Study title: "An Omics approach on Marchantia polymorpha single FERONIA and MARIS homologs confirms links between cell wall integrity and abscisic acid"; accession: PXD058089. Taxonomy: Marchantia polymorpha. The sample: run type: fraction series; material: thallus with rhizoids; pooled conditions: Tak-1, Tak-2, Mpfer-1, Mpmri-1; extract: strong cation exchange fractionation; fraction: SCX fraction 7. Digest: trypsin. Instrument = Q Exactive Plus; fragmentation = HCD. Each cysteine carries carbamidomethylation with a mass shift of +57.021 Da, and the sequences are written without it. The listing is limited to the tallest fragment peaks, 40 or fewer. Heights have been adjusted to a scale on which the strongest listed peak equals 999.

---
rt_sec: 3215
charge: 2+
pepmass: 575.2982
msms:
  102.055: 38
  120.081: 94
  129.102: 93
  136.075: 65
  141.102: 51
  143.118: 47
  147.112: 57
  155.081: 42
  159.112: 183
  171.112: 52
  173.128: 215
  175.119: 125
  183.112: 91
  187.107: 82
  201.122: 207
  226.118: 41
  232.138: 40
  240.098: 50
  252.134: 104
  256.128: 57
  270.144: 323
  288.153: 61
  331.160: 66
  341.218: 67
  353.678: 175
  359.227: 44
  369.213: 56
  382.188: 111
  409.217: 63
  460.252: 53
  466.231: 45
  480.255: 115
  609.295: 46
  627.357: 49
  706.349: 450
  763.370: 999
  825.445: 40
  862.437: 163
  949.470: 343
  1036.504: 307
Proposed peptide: ISSVGPEAFSR
Conf.: 0.99
Alternatives: none
Modified residues: none
Mass error: -0.6 ppm
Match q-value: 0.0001
Residues whose order the peaks leave open: F9-S10
Matched peaks:
| m/z | ion |
|---|---|
| 763.370 | y7 |
| 706.349 | y6 |
| 949.470 | y9 |
| 270.144 | b3-H2O |
| 1036.504 | y10 |
| 173.128 | a2 |
| 201.122 | b2 |
| 159.112 | int SV-CO |
| 353.678 | y6++ |
| 862.437 | y8 |
| 175.119 | y1 |
| 480.255 | y4 |
| 382.188 | y7++ |
| 120.081 | Imm-F |
| 183.112 | b2-H2O |
| 187.107 | int SV |
| 331.160 | int SSVG |
| 409.217 | y3 |
| 288.153 | b3 |
| 369.213 | b4-H2O |
| 609.295 | y5 |
| 466.231 | y9-H2O++ |
| 155.081 | int GP |
| 102.055 | Imm-E |